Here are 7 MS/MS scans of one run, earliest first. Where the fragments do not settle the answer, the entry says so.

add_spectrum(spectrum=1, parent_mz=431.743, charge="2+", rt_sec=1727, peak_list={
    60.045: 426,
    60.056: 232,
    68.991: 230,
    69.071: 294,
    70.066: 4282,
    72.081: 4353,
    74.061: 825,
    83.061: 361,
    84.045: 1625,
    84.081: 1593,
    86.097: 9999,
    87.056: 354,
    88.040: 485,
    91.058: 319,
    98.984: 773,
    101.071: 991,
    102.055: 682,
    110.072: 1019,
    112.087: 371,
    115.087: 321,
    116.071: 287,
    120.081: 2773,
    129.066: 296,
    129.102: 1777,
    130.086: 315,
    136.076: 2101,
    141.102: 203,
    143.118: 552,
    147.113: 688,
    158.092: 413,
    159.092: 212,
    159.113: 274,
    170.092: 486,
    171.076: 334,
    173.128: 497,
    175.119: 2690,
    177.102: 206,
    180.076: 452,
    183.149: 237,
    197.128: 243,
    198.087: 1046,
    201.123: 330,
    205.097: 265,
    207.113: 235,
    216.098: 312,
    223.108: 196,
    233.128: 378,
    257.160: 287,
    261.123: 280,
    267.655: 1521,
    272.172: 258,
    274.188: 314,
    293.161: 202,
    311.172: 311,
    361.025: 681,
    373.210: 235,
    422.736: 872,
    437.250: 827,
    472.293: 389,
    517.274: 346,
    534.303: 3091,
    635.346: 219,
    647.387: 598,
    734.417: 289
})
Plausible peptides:
* QSLPYVR - 99%
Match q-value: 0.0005
Annotated peaks:
175.119	y1
274.188	y2
437.250	y3
534.303	y4
267.655	y4++
647.387	y5
734.417	y6
216.098	b2
158.092	y1-NH3
257.160	y2-NH3
517.274	y4-NH3
198.087	b2-H2O
311.172	b3-H2O
101.071	a1
422.736	prec-H2O++
173.128	int SL-CO
201.123	int SL
233.128	int PY-CO
261.123	int PY
60.045	Imm-S
70.066	Imm-P
72.081	Imm-V
84.045	Imm-Q-NH3
86.097	Imm-L/I
112.087	Imm-R-NH3
136.076	Imm-Y

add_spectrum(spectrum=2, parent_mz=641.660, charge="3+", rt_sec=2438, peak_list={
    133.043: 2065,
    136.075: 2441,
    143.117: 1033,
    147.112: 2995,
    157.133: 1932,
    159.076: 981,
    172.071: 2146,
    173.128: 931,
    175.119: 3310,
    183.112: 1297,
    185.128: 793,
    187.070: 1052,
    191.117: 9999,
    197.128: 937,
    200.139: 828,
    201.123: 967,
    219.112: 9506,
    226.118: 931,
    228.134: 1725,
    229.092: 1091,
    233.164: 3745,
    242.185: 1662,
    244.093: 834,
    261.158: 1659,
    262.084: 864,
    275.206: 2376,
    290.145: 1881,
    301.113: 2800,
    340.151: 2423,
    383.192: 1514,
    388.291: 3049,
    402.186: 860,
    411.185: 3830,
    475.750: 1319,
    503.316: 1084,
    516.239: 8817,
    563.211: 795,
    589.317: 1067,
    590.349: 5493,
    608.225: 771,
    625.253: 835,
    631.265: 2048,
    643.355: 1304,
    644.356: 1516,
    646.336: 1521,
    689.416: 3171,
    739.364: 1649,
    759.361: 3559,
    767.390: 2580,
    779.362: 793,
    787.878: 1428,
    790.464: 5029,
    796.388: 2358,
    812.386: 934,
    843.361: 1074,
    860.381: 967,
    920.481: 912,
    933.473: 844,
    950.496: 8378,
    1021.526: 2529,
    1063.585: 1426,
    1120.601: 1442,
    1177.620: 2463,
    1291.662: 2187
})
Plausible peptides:
* FAINGENGGIC(+57.02)TVSDLKK - 99%
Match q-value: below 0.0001
Annotated peaks:
147.112	y1
275.206	y2
388.291	y3
503.316	y4
590.349	y5
689.416	y6
790.464	y7
950.496	y8
475.750	y8++
1063.585	y9
1120.601	y10
1177.620	y11
589.317	y11++
1291.662	y12
646.336	y12++
739.364	y14++
796.388	y15++
219.112	b2
860.381	b9
933.473	y8-NH3
787.878	y15-NH3++
843.361	b9-NH3
191.117	a2
157.133	int AI-CO
159.076	int GE-CO
172.071	int NG
173.128	int TV-CO
183.112	int TV-H2O
185.128	int AI
187.070	int GE
200.139	int IN-CO
201.123	int TV
228.134	int IN
229.092	int NGG
242.185	int LK
244.093	int EN
262.084	int C(+57.02)T
301.113	int NGE
133.043	Imm-C(cam)

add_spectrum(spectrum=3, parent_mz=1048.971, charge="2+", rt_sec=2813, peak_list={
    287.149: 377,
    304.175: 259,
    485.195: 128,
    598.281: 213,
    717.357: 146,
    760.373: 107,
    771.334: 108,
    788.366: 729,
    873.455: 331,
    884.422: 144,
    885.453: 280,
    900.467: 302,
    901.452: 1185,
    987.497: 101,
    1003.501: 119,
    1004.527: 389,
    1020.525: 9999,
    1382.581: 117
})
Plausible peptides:
* DAVQTTVIDDRGDGSESAFN - 60%
* something else - 40%
Annotated peaks:
1382.581	y13
598.281	b6-H2O

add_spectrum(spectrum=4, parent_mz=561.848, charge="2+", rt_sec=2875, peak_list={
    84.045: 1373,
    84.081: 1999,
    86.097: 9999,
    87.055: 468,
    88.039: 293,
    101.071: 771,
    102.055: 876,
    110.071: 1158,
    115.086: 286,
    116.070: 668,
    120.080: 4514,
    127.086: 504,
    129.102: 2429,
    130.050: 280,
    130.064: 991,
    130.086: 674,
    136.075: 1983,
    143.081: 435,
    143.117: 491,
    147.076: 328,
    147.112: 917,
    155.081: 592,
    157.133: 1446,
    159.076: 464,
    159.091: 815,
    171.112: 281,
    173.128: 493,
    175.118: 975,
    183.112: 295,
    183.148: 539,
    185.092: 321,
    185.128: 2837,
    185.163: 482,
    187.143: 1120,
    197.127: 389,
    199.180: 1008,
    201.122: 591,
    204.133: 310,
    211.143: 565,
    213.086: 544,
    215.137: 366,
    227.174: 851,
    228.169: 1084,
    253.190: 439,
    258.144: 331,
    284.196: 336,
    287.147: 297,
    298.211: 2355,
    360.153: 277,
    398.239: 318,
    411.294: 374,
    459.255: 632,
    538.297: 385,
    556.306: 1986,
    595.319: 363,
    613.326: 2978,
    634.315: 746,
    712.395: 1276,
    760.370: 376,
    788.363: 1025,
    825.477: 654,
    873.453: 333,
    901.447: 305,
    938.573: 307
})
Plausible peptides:
* ALLLVGPPGTGK - 99%
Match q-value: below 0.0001
Annotated peaks:
147.112	y1
204.133	y2
459.255	y5
556.306	y6
613.326	y7
712.395	y8
825.477	y9
185.128	b2
298.211	b3
411.294	b4
129.102	y1-H2O
130.086	y1-NH3
538.297	y6-H2O
595.319	y7-H2O
157.133	a2
127.086	int GP-CO
155.081	int GP
159.076	int GT
199.180	int LL-CO
227.174	int LL
84.081	Imm-K-NH3
86.097	Imm-L/I

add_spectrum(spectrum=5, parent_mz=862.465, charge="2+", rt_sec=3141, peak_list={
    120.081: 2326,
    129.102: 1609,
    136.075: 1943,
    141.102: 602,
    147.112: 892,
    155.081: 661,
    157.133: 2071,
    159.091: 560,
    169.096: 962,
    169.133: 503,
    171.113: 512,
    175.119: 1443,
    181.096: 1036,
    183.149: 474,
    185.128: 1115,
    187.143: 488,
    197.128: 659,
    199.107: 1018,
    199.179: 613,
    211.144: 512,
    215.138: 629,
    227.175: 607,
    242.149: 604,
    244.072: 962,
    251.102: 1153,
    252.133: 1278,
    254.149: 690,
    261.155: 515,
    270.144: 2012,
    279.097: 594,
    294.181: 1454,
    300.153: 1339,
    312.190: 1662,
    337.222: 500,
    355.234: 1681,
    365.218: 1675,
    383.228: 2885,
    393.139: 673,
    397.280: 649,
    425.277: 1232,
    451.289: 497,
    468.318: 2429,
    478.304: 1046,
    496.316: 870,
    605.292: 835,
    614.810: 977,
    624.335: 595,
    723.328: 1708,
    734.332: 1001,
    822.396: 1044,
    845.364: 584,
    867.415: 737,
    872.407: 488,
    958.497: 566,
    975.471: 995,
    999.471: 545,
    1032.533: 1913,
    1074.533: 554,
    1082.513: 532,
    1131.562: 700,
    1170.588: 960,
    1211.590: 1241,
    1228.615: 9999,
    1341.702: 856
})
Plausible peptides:
* APTLLPGVLQENESQK - 99%
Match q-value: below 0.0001
Annotated peaks:
147.112	y1
605.292	y5
734.332	y6
975.471	y8
1074.533	y9
1131.562	y10
1228.615	y11
614.810	y11++
1341.702	y12
169.096	b2
270.144	b3
383.228	b4
496.316	b5
129.102	y1-H2O
845.364	y7-NH3
1211.590	y11-NH3
252.133	b3-H2O
365.218	b4-H2O
478.304	b5-H2O
141.102	a2
242.149	a3
355.234	a4
468.318	a5
155.081	int PG
171.113	int PT-CO
181.096	int PT-H2O
183.149	int LP-CO
187.143	int TL-CO
197.128	int TL-H2O
199.107	int PT
199.179	int LL-CO
211.144	int LP
215.138	int TL
227.175	int LL
254.149	int PGV
294.181	int PTL-H2O
312.190	int PTL
425.277	int PTLL
624.335	int PGVLQE

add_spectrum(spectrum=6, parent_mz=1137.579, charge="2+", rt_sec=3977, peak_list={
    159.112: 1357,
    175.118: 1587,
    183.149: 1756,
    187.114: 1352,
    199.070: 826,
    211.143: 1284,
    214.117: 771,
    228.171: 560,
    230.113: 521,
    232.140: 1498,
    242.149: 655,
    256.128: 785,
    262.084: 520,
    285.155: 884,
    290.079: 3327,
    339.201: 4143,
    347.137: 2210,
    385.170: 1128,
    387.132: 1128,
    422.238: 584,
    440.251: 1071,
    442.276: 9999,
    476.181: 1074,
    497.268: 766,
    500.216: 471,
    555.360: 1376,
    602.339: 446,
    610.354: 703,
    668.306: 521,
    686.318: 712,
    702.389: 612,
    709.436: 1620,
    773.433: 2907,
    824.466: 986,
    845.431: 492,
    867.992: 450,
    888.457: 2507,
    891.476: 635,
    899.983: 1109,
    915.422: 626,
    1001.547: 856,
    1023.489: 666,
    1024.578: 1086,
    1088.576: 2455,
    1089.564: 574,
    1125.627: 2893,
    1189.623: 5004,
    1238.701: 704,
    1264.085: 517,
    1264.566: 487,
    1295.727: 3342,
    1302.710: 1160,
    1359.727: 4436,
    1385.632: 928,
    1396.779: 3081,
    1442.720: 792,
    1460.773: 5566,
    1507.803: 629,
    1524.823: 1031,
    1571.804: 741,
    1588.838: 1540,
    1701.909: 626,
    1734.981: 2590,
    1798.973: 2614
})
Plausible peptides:
* SVC(+57.02)EPLQTGITSIDAM(+15.99)IPIGR - 99%
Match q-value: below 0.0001
Annotated peaks:
175.118	y1
232.140	y2
442.276	y4
555.360	y5
702.389	y6
773.433	y7
888.457	y8
1001.547	y9
1088.576	y10
1189.623	y11
1302.710	y12
1359.727	y13
1460.773	y14
1588.838	y15
1701.909	y16
1798.973	y17
899.983	y17++
347.137	b3
476.181	b4
686.318	b6
915.422	b8
709.436	y7-CH4SO
824.466	y8-CH4SO
1024.578	y10-CH4SO
1125.627	y11-CH4SO
1238.701	y12-CH4SO
1295.727	y13-CH4SO
1396.779	y14-CH4SO
1571.804	y15-NH3
1734.981	y17-CH4SO
867.992	y17-CH4SO++
891.476	y17-NH3++
668.306	b6-H2O
159.112	a2
183.149	int PL-CO
211.143	int PL
230.113	int QT
242.149	int LQ
262.084	int C(+57.02)E-CO
290.079	int C(+57.02)E
339.201	int PLQ
387.132	int C(+57.02)EP
440.251	int PLQT
497.268	int PLQTG
500.216	int C(+57.02)EPL
610.354	int PLQTGI

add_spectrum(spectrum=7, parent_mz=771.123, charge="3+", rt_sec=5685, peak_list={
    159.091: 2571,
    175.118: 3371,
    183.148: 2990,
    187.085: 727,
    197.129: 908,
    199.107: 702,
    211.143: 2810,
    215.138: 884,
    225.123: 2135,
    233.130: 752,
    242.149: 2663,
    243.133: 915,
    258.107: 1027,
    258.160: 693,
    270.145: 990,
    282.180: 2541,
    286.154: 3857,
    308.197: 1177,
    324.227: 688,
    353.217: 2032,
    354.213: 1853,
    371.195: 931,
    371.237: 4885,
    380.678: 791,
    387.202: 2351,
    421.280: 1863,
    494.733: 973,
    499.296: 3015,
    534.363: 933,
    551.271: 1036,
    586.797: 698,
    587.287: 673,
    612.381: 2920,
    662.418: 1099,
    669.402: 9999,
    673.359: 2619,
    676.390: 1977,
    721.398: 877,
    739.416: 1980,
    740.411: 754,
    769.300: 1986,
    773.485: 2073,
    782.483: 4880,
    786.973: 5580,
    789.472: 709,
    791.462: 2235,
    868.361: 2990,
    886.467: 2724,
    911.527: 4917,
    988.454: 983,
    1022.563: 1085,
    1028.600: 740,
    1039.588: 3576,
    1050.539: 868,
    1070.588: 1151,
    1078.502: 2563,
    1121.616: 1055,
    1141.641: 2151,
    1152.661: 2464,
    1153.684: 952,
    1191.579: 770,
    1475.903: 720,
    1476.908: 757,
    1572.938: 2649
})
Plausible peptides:
* VWTPLAAPPLLLQELGIQPVR - 99%
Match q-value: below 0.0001
Annotated peaks:
175.118	y1
371.237	y3
499.296	y4
612.381	y5
669.402	y6
782.483	y7
911.527	y8
1039.588	y9
1152.661	y10
1572.938	y14
786.973	y14++
286.154	b2
387.202	b3
739.416	b7
354.213	y3-NH3
1022.563	y9-NH3
721.398	b7-H2O
258.160	a2
183.148	int PL-CO
197.129	int PV
199.107	int TP
211.143	int PL
215.138	int EL-CO
225.123	int EL-H2O
242.149	int LQ
243.133	int EL
258.107	int QE
282.180	int PLA
308.197	int PPL
324.227	int PLL
353.217	int PLAA
421.280	int PPLL
534.363	int PPLLL
662.418	int PPLLLQ
159.091	Imm-W

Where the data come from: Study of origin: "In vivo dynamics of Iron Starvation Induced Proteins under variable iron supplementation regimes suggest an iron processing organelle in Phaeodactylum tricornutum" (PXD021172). This one is from Phaeodactylum tricornutum. The study follows the in vivo localisation of fluorescently tagged iron starvation induced proteins in the diatom Phaeodactylum tricornutum under different iron sources and iron status. A global proteomic analysis compared iron-deficient cells with iron-deficient cells exposed to the siderophore-analogue gallium-desferrichrome (Ga(III)-DFCH) to identify cellular responses to siderophores. Sample conditions: material: cells. The digesting enzyme was trypsin. Mass spectrometer used: Q Exactive Plus.